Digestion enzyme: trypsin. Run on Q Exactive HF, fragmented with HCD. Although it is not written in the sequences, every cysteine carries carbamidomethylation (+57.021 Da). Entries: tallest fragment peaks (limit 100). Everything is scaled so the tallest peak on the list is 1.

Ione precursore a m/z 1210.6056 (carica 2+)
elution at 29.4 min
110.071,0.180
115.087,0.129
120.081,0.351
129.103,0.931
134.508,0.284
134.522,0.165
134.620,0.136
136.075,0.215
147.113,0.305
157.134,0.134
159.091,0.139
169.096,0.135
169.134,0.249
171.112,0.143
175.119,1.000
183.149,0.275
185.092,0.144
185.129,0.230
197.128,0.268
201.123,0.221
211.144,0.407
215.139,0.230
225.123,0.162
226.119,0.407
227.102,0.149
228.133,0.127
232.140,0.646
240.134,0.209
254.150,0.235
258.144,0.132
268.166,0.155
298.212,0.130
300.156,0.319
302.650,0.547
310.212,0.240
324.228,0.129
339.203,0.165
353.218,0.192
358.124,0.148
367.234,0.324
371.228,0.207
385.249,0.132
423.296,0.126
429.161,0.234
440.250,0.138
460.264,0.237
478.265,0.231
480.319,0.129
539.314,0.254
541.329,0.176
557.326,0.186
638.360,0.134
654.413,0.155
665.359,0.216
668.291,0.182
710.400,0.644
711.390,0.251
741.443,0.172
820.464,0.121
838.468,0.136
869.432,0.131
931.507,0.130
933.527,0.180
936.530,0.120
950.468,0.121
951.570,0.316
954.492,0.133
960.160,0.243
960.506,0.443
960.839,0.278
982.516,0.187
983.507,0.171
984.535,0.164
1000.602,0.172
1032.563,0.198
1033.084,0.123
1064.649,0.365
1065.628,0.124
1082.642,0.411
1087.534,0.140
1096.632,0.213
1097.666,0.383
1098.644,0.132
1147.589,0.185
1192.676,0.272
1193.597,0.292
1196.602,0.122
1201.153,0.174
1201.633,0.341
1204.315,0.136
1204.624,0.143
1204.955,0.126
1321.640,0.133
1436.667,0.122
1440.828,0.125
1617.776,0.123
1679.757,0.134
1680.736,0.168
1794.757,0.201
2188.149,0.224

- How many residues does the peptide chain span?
  Residue count: 21.

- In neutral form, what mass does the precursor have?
  By the relation M = (m/z − 1.00728) × 2, M is 2419.197 Da.

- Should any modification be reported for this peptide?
  No, none to report.

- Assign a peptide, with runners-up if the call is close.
  ALLSLKDGADDSFHFVEDWVR (prob. 0.99)

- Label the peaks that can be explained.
  110.07 (imm(H)); 120.08 (imm(F)); 157.13 (a2); 159.09 (imm(W)); 175.12 (y1); 185.13 (b2); 298.21 (b3); 367.23 (b4-H2O); 385.25 (b4); 460.26 (y3); 480.32 (b5-H2O); 741.44 (b7); 950.47 (y7); 984.54 (b10); 1087.53 (y8); 1321.64 (y10); 1436.67 (y11); 1617.78 (b15); 1679.76 (y14); 1794.76 (y15)

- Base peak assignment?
  m/z 175.119 = y1; the last residue (R), charge 1+.

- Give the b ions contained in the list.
  b2, b3, b4, b7, b10 and b15.